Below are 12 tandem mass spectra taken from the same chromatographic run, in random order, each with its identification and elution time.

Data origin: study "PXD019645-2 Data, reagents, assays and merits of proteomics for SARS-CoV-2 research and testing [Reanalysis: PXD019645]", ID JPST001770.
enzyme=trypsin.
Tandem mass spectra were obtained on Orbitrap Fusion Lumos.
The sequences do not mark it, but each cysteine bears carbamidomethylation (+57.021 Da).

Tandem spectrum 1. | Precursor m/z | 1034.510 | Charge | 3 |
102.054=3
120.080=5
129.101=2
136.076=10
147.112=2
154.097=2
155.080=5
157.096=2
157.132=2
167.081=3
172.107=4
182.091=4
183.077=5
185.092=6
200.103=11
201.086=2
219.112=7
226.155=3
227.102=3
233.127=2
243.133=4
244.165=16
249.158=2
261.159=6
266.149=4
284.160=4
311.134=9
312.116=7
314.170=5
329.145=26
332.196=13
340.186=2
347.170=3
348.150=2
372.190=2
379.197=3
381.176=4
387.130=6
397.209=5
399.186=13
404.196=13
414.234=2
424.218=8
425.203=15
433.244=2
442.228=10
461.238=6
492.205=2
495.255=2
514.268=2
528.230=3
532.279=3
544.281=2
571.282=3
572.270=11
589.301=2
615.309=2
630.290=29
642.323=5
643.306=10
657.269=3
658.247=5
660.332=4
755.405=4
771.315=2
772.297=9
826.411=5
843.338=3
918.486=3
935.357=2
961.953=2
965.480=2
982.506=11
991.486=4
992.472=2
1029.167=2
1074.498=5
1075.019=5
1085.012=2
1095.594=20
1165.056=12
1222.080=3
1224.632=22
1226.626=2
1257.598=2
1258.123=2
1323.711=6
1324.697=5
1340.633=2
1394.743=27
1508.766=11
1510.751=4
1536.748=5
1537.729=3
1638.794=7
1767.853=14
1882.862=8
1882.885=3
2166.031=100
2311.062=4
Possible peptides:
#1 QAELFALYPSVDEEDAVEIRPVPECPK, 99%
Matched peaks:
imm E 102.054
imm F 120.080
y1-H2O 129.101
imm Y 136.076
y1 147.112
internal PS-CO 157.096
internal PS-H2O 167.081
a2 172.107
b2-H2O 182.091
b2-NH3 183.077
internal PS 185.092
b2 200.103
internal AE 201.086
internal FA 219.112
y2-H2O 226.155
internal PE 227.102
internal EL 243.133
y2 244.165
internal LF 261.159
internal PSV-H2O 266.149
internal PSV 284.160
b3-H2O 311.134
b3-NH3 312.116
internal AEL 314.170
b3 329.145
internal LFA 332.196
internal PEC 387.130
internal PSVD 399.186
y3 404.196
a4 414.234
b4-H2O 424.218
b4-NH3 425.203
b4 442.228
internal AELF 461.238
internal FALY 495.255
internal PSVDE 528.230
b5-H2O 571.282
b5-NH3 572.270
b5 589.301
y5 630.290
b6-H2O 642.323
b6-NH3 643.306
internal PSVDEE 657.269
b6 660.332
y7 826.411
y8-NH3 965.480
y8 982.506
y17²⁺ 991.486
y19-NH3²⁺ 1075.019
y9 1095.594
y20²⁺ 1165.056
y10 1224.632
y11 1323.711
y12 1394.743
y14 1638.794
y15 1767.853
y16 1882.885
y19 2166.031
y20-H2O 2311.062
Elution time: 14.5 minutes

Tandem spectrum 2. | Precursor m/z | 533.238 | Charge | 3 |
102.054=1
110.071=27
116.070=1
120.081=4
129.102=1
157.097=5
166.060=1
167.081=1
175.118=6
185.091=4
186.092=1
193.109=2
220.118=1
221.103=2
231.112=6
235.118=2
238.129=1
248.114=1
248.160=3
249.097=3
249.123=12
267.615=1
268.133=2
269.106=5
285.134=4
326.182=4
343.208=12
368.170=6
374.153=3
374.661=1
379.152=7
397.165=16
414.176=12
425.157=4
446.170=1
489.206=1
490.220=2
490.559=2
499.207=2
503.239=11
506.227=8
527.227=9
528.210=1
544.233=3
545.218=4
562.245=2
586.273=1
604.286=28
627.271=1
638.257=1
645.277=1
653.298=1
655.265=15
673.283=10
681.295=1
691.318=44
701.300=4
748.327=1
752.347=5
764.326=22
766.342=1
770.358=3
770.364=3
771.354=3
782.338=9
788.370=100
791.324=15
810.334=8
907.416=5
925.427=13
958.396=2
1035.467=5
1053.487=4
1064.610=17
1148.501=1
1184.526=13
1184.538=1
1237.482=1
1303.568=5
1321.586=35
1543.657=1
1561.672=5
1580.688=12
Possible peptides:
#1 EFHMQHPSTCPAR, 99%
Matched peaks:
a1 102.054
imm H 110.071
imm F 120.081
internal PS-CO 157.097
internal PS-H2O 167.081
y1 175.118
internal PS 185.091
internal HP 235.118
a2 249.123
internal HM 269.106
internal FH 285.134
y3-NH3 326.182
y3 343.208
internal HMQ 397.165
b3 414.176
internal PSTC 446.170
y12³⁺ 490.220
y4 503.239
internal FHMQ 544.233
b4 545.218
y5-H2O 586.273
y5 604.286
b5-H2O 655.265
y6 691.318
y7-H2O 770.358
a6 782.338
y7 788.370
b6 810.334
y8-H2O 907.416
y8 925.427
y9-H2O 1035.467
y9 1053.487
y10 1184.526
b10-H2O 1237.482
y11-H2O 1303.568
y11 1321.586
Elution time: 4.8 minutes

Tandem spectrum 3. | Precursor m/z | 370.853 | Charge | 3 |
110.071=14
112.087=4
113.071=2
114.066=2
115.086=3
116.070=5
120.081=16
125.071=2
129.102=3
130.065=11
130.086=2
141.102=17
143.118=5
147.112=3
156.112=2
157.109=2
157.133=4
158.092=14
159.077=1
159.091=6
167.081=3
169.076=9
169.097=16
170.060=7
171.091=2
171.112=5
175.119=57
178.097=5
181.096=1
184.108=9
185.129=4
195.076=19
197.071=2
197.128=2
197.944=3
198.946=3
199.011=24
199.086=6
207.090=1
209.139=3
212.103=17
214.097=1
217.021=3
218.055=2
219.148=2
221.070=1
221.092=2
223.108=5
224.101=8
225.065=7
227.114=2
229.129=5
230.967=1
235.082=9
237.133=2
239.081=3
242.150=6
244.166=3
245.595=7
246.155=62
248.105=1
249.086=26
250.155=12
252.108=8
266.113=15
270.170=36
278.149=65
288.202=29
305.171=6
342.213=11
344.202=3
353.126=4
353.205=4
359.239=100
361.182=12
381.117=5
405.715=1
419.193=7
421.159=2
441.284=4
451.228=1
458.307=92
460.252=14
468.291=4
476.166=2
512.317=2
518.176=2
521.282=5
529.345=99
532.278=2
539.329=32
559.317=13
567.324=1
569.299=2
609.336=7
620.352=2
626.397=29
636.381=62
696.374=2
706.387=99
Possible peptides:
#1 NWNHVVDAR, 99%
Matched peaks:
imm H 110.071
imm R-NH3 112.087
y1-H2O 157.109
y1-NH3 158.092
imm W 159.091
y1 175.119
y3²⁺ 181.096
y2-NH3 229.129
y2 246.155
y3 361.182
y7²⁺ 405.715
y4 460.252
y5 559.317
y6 696.374
Elution time: 5.6 minutes

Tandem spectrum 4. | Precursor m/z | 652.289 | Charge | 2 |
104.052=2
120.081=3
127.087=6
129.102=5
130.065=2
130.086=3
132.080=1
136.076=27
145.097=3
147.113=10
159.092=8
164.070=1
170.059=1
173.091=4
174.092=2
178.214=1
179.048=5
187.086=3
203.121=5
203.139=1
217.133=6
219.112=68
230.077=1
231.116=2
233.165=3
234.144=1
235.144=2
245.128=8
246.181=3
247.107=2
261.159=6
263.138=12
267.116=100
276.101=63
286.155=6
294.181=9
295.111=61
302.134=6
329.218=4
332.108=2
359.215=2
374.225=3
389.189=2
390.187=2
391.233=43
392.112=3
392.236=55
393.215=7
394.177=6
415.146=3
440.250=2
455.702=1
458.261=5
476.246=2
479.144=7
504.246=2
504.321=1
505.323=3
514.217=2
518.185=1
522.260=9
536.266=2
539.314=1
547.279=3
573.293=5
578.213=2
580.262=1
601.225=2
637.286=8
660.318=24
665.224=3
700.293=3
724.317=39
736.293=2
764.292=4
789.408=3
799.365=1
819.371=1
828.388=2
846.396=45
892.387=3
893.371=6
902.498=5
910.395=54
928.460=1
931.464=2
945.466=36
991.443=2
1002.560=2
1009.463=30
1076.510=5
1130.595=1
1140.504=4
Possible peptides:
#1 YMVWSDEM(+15.99)VK, 99%
Matched peaks:
imm M 104.052
y1-H2O 129.102
y1-NH3 130.086
imm Y 136.076
y1 147.113
imm W 159.092
internal MV-CO 203.121
internal MV 231.116
y2 246.181
a2 267.116
internal VW 286.155
b2 295.111
y3-CH4SO 329.218
internal SDE 332.108
internal DEM(+15.99) 392.112
y3 393.215
b3 394.177
y7²⁺ 455.702
y4-CH4SO 458.261
internal SDEM(+15.99) 479.144
y4-H2O 504.246
internal WSDE 518.185
y4 522.260
b4 580.262
y5 637.286
y6-CH4SO 660.318
y6 724.317
y7-CH4SO 846.396
y7-H2O 892.387
y7-NH3 893.371
y7 910.395
y8-CH4SO 945.466
y8 1009.463
y9-CH4SO 1076.510
y9 1140.504
Elution time: 9.7 minutes

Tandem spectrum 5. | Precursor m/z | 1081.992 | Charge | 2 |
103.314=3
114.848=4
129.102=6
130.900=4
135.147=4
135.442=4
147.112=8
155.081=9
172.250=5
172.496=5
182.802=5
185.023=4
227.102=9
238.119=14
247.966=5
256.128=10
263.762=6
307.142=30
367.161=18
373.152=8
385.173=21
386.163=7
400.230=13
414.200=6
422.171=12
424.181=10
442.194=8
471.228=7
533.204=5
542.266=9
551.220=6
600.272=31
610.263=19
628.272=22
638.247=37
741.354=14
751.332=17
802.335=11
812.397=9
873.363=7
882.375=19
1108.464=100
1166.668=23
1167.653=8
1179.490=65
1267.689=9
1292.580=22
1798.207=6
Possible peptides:
#1 SGVPGTEGWIAPEMLSEDCK, 99%
Matched peaks:
y1-H2O 129.102
y1 147.112
internal PG 155.081
internal PE 227.102
internal PGT-H2O 238.119
internal PGT 256.128
y2 307.142
internal EGW 373.152
internal PGTE 385.173
y3 422.171
internal PGTEG 442.194
internal PEML 471.228
y4-H2O 533.204
y4 551.220
internal PGTEGW 628.272
y5 638.247
y6 751.332
y7 882.375
y9 1108.464
y10 1179.490
y11 1292.580
Elution time: 13.9 minutes

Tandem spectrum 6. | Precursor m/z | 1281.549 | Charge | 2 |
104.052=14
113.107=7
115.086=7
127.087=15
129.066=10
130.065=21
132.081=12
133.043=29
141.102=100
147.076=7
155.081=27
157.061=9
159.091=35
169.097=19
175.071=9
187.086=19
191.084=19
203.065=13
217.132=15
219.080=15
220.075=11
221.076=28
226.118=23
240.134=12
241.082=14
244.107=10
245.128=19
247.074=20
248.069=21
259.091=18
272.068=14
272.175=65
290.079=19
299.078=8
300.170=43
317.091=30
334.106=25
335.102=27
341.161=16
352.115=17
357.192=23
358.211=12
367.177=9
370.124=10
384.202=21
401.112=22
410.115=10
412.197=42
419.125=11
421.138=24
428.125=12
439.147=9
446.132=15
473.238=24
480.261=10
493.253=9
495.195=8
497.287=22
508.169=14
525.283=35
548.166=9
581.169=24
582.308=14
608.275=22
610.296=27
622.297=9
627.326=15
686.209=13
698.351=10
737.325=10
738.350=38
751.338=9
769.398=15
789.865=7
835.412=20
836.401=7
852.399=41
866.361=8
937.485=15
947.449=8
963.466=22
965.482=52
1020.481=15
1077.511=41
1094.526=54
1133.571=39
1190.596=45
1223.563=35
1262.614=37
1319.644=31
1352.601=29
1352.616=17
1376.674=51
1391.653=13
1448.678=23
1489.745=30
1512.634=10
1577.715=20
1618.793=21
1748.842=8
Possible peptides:
#1 IWGPAPFIDHQNIEEECSSMDS, 99%
Matched peaks:
imm M 104.052
imm C(cam) 133.043
imm W 159.091
y2-H2O 203.065
y2 221.076
internal GPA 226.118
a2 272.175
b2 300.170
internal CSS-H2O 317.091
y3-H2O 334.106
internal CSS 335.102
internal WGP 341.161
y3 352.115
b3 357.192
internal PFI 358.211
internal WGPA 412.197
y4-H2O 421.138
y4 439.147
internal PFID 473.238
internal HQNI 493.253
internal DHQN 495.195
a5 497.287
y5-H2O 508.169
b5 525.283
internal EEEC 548.166
internal PFIDH 610.296
y6 686.209
internal PFIDHQ 738.350
b7 769.398
b11 1262.614
b12 1376.674
b13 1489.745
b14 1618.793
Elution time: 14.0 minutes

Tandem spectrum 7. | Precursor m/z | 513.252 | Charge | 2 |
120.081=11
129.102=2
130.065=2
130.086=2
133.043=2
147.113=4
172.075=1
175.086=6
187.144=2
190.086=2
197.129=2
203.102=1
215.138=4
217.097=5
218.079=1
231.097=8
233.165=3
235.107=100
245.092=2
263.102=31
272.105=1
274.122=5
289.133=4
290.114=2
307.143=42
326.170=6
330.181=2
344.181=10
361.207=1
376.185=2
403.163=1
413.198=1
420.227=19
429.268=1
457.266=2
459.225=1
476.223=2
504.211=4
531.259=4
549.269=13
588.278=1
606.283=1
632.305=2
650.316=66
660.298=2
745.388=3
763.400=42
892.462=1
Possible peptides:
#1 DFITEICK, 99%
Matched peaks:
imm F 120.081
y1-H2O 129.102
y1-NH3 130.086
imm C(cam) 133.043
y1 147.113
internal IT-CO 187.144
internal IT-H2O 197.129
internal TE-CO 203.102
internal IT 215.138
internal TE 231.097
a2 235.107
b2-H2O 245.092
b2 263.102
internal IC 274.122
y2-H2O 289.133
y2-NH3 290.114
y2 307.143
internal ITE-H2O 326.170
internal ITE 344.181
b3 376.185
internal EIC 403.163
y3 420.227
internal ITEI 457.266
b4-H2O 459.225
internal TEIC 504.211
y4-H2O 531.259
y4 549.269
y5-H2O 632.305
y5 650.316
y6-H2O 745.388
y6 763.400
y7-H2O 892.462
Elution time: 11.3 minutes

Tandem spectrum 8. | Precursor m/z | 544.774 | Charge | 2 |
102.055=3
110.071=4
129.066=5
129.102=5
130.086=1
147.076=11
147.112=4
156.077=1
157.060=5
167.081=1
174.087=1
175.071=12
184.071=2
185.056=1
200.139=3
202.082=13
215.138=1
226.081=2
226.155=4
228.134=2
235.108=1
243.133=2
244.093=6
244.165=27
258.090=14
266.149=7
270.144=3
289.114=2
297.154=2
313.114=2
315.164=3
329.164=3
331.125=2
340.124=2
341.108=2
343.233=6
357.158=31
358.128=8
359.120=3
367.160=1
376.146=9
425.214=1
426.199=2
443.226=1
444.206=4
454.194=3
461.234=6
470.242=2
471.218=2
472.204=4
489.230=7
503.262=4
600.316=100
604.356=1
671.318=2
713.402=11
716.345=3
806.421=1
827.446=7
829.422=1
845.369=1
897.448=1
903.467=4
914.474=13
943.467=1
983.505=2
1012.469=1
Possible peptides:
#1 SSSNIPCVPK, 99%
Matched peaks:
y1-H2O 129.102
y1-NH3 130.086
a2 147.076
y1 147.112
b2-H2O 157.060
internal SN-CO 174.087
b2 175.071
internal SN-H2O 184.071
internal NI-CO 200.139
internal SN 202.082
y2-H2O 226.155
internal NI 228.134
b3-H2O 244.093
y2 244.165
internal PC 258.090
internal SSN 289.114
internal SNI-H2O 297.154
internal SNI 315.164
y3 343.233
internal PCV 357.158
b4-NH3 359.120
b4 376.146
a5 461.234
internal IPCV 470.242
b5-H2O 471.218
b5-NH3 472.204
b5 489.230
y4 503.262
y5 600.316
y6 713.402
y7 827.446
y8-NH3 897.448
y8 914.474
y9-H2O 983.505
Elution time: 6.6 minutes

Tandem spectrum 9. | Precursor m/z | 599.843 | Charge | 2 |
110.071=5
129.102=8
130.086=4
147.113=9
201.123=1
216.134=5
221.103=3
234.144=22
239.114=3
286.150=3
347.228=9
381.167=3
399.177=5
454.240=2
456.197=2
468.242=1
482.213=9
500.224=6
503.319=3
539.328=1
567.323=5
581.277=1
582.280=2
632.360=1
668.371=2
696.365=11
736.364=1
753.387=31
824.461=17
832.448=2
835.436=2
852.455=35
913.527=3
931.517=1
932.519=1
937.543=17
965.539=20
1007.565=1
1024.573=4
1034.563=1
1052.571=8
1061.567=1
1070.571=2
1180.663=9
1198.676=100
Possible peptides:
#1 REPALEGVLSK, 99%
Matched peaks:
y1-H2O 129.102
y1-NH3 130.086
y1 147.113
internal LS 201.123
y2-H2O 216.134
y2 234.144
b2 286.150
y3 347.228
b4 454.240
internal PALEG 468.242
y5 503.319
a5 539.328
b5 567.323
y6 632.360
a6 668.371
b6 696.365
b7-NH3 736.364
b7 753.387
a8 824.461
b8-NH3 835.436
b8 852.455
y9 913.527
a9 937.543
b9 965.539
y10-H2O 1024.573
b10-H2O 1034.563
b10 1052.571
p 1198.676
Elution time: 7.6 minutes

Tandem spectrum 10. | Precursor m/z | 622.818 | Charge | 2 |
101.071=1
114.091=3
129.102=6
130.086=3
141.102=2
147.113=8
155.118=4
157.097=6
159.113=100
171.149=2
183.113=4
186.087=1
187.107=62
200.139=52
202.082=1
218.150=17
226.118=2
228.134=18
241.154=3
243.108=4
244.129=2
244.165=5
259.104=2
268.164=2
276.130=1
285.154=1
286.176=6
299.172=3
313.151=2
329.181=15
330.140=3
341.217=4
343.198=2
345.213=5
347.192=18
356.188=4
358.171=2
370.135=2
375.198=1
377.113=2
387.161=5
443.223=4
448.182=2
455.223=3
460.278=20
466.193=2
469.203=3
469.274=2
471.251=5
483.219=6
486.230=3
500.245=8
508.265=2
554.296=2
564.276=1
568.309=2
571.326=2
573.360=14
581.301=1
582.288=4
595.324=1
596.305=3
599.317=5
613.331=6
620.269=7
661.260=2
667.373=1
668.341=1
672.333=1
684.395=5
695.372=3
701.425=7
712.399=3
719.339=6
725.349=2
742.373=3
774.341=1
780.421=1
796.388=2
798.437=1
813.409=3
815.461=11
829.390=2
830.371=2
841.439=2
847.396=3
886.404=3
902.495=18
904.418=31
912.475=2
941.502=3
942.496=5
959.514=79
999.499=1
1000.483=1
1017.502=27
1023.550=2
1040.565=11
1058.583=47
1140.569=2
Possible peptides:
#1 NIIGQVCDTPK, 99%
Matched peaks:
imm Q 101.071
y1-H2O 129.102
y1-NH3 130.086
y1 147.113
a2 200.139
b2 228.134
y2 244.165
internal GQV 285.154
internal IGQ 299.172
b3 341.217
y3 345.213
internal CDT 377.113
y9-H2O²⁺ 500.245
y5 620.269
y6 719.339
y7-H2O 829.390
y7-NH3 830.371
y7 847.396
y8-H2O 886.404
y8 904.418
y9-H2O 999.499
y9-NH3 1000.483
y9 1017.502
Elution time: 8.0 minutes

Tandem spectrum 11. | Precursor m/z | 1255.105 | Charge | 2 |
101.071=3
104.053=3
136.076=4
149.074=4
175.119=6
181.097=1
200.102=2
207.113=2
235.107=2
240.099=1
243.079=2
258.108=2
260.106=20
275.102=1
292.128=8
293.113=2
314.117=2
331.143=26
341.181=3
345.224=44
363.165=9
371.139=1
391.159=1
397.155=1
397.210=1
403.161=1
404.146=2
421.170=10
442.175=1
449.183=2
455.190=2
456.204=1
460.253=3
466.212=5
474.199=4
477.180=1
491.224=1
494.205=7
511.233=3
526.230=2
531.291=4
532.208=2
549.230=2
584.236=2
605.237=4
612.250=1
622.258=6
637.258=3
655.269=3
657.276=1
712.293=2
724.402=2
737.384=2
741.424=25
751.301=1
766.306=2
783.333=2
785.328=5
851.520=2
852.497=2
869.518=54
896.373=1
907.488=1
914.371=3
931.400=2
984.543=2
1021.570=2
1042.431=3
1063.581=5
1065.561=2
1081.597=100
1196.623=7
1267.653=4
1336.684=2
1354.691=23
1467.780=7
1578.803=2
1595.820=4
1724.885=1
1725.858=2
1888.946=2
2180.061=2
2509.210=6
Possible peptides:
#1 MQAYQYEQISADPDKPLADGIR, 99%
Matched peaks:
imm Q 101.071
imm M 104.053
imm Y 136.076
y1 175.119
internal QA 200.102
internal AY-CO 207.113
internal AY 235.107
internal EQ-H2O 240.099
b2-NH3 243.079
internal EQ 258.108
b2 260.106
internal YE-H2O 275.102
internal YQ 292.128
internal YE 293.113
b3-NH3 314.117
b3 331.143
internal PDK 341.181
y3 345.224
internal QAY 363.165
internal PLAD 397.210
internal QYE-H2O 403.161
internal QYE 421.170
internal YQY 455.190
internal DPDK 456.204
y4 460.253
a4 466.212
b4-NH3 477.180
internal QAYQ 491.224
b4 494.205
internal AYQY 526.230
y5 531.291
internal QYEQ 549.230
internal YQYE 584.236
b5-NH3 605.237
b5 622.258
y7-NH3 724.402
y7 741.424
b6 785.328
y8-NH3 852.497
y8 869.518
b7 914.371
y9 984.543
b8 1042.431
y10-H2O 1063.581
y10 1081.597
y11 1196.623
y12 1267.653
y13-H2O 1336.684
y13 1354.691
y14 1467.780
y15-NH3 1578.803
y15 1595.820
y16 1724.885
p 2509.210
Elution time: 10.8 minutes

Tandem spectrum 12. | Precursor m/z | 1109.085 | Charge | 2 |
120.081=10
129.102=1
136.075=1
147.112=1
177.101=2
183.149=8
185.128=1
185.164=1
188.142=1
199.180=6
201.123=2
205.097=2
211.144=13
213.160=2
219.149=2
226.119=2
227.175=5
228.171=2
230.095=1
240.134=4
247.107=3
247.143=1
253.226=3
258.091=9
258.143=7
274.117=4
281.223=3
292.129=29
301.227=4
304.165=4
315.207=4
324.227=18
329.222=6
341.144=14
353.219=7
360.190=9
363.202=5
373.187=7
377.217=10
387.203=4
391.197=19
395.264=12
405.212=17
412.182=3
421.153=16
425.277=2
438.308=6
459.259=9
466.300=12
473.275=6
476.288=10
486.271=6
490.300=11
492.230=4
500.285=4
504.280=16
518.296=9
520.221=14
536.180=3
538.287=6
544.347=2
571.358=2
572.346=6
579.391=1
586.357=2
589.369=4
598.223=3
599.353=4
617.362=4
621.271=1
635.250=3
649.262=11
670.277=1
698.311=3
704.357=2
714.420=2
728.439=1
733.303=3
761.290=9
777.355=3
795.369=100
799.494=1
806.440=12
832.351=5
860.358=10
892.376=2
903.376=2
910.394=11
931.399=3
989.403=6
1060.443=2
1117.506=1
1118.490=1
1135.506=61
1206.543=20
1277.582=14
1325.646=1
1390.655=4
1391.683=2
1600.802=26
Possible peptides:
#1 LLSGFVPLLAAPQDPCYVEK, 99%
Matched peaks:
imm F 120.081
y1-H2O 129.102
imm Y 136.075
y1 147.112
internal GF-CO 177.101
internal PL-CO 183.149
internal LA 185.128
a2 199.180
internal LS 201.123
internal GF 205.097
internal PL 211.144
internal FV-CO 219.149
internal PQ 226.119
b2 227.175
internal PC-CO 230.095
internal AAP 240.134
internal FV 247.143
internal PC 258.091
y2-H2O 258.143
internal SGF-H2O 274.117
internal SGF 292.129
internal GFV 304.165
internal PLL 324.227
internal PQD 341.144
b4-H2O 353.219
internal SGFV 391.197
internal PLLA 395.264
internal LSGF 405.212
internal APQD 412.182
internal PCY 421.153
internal PLLAA 466.300
a5 490.300
b5-H2O 500.285
b5 518.296
internal PCYV 520.221
internal DPCY 536.180
y4 538.287
a6 589.369
b6-H2O 599.353
b6 617.362
internal PCYVE 649.262
y5 698.311
b7 714.420
internal PQDPCY 761.290
y6-H2O 777.355
y6 795.369
y7-H2O 892.376
y7 910.394
y9 1135.506
y10 1206.543
y11 1277.582
y12 1390.655
y14 1600.802
Elution time: 16.3 minutes